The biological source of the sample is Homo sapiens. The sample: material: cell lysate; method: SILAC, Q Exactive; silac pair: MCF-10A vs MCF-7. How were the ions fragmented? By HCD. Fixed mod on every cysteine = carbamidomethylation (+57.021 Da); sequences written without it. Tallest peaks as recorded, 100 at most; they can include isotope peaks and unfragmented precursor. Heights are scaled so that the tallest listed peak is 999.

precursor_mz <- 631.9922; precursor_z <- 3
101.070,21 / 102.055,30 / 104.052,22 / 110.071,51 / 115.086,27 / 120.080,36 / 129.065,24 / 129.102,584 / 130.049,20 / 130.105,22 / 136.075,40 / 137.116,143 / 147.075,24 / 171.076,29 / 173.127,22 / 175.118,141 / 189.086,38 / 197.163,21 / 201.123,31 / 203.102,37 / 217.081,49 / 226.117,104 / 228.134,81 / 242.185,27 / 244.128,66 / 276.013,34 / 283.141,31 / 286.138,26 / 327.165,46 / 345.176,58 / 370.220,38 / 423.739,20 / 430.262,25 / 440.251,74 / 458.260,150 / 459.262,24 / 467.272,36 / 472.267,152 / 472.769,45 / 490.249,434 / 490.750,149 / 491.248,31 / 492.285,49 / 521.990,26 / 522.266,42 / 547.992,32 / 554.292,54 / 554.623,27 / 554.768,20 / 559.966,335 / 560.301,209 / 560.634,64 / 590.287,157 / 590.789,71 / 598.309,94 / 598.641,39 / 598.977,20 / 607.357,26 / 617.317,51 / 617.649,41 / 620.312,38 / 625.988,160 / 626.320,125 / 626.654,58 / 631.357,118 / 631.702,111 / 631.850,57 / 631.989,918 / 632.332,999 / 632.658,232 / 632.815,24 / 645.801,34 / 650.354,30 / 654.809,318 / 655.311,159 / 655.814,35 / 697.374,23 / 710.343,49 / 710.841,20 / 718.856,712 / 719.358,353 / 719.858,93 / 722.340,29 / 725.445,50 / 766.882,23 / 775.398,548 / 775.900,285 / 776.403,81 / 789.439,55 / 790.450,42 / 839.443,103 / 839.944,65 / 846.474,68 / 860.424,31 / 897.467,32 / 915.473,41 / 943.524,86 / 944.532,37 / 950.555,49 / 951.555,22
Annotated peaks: 175.118 (y1+ +R); 522.266 (y4+ +FAE); 722.340 (y6+ +AE); 490.249 (y8++ +TR); 554.768 (y9++ +E); 590.287 (y10++ +A); 654.809 (y11++ +E); 718.856 (y12++ +K); 775.398 (y13++ +L); 839.443 (y14++ +K); 559.966 (y14+++); 598.309 (y15+++ +D); 217.081 (b2+ +TD); 345.176 (b3+ +K); 458.260 (b4+ +L); 915.473 (b8+); 860.424 (b15++); 645.801 (y11-H2O++); 710.343 (y12-NH3++); 766.882 (y13-NH3++); 327.165 (b3-H2O+); 440.251 (b4-H2O+); 897.467 (b8-H2O+); 189.086 (a2+); 430.262 (a4+); 625.988 (parent-H2O+++); 631.989 (parent+++); 242.185 (internal-KL); 244.128 (internal-DK); 102.055 (immonium E); 120.080 (immonium F); 459.262 (b4+ 13C); 490.750 (y8++ 13C); 491.248 (y8++ 13C2); 560.301 (y14+++ 13C); 560.634 (y14+++ 13C2); 590.789 (y10++ 13C); 598.641 (y15+++ 13C); 598.977 (y15+++ 13C2); 626.320 (parent-H2O+++ 13C); 626.654 (parent-H2O+++ 13C2); 655.311 (y11++ 13C); 655.814 (y11++ 13C2); 710.841 (y12-NH3++ 13C); 719.358 (y12++ 13C); 719.858 (y12++ 13C2); 775.900 (y13++ 13C); 776.403 (y13++ 13C2); 839.944 (y14++ 13C)
Proposed peptide: TDKLKEAETRAEFAER 99%
Formula: C80H132N24O29
Monoisotopic mass: 1892.9592 Da
Precursor error: -2.3 ppm
Matched intensity: 62%
Bonds covered: 11 of 15
Protein: Tropomyosin alpha-3 chain (TPM3, P06753)
Neutral mass: 1892.955 Da
Order not fixed by the main ion series: T9-R10, A11-E12, F13-E15